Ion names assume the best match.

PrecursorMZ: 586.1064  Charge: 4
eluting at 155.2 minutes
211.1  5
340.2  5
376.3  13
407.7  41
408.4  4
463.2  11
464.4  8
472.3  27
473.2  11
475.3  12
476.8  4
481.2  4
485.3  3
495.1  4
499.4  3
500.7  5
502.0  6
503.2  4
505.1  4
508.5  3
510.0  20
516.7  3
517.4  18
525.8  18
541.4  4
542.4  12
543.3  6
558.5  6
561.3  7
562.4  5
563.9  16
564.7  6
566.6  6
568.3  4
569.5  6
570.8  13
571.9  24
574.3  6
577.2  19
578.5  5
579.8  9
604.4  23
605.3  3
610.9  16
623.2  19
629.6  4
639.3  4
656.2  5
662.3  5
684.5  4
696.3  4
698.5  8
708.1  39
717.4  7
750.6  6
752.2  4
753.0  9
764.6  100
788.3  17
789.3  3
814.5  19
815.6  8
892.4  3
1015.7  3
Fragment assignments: y1+ at 376.3 | y5++ at 407.7 | b4++ or b8+++ at 472.3 | y2+ at 475.3 | b9+++ at 510.0 | b10+++ at 542.4 | y3+ at 604.4 | y3+ isotope at 605.3 | b6++ at 610.9 | b12+++ at 623.2 | b8++ at 708.1 | y4+ at 717.4 | b9++ at 764.6 | y5+ at 814.5 | y5+ isotope at 815.6
Best hit: (+229.16)-ILEK(+229.16)YDGHLPIEVK(+229.16) [firm, 99%]
PTMs: a TMT 6/10/11-plex tag on the N-terminus, a TMT 6/10/11-plex tag on K4 and a TMT 6/10/11-plex tag on K14
Elemental formula: C101[13C]12H184N21[15N]3O28
Precursor error: -2.6 ppm
Intensity explained: 51%
Backbone bonds with an ion: 7 of 13
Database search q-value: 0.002
Observed mass: 2340.396 Da
Peptide ends: one end was not made by the enzyme
Residues the ladder does not order: I1-D6, G7-H8

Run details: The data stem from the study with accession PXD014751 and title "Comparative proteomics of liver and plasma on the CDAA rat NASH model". Source species: Rattus norvegicus. Conditions of this sample: strain: Han Wistar (RjHan:WI); time: 12 weeks on diet; diet: CDAA and CSAA animals mixed in one TMT plex. The protein sample was treated with trypsin for digestion. For these measurements the instrument was Orbitrap Fusion Lumos and fragmentation was done by CID. MS2 resolution: low (0.5 m/z tolerance).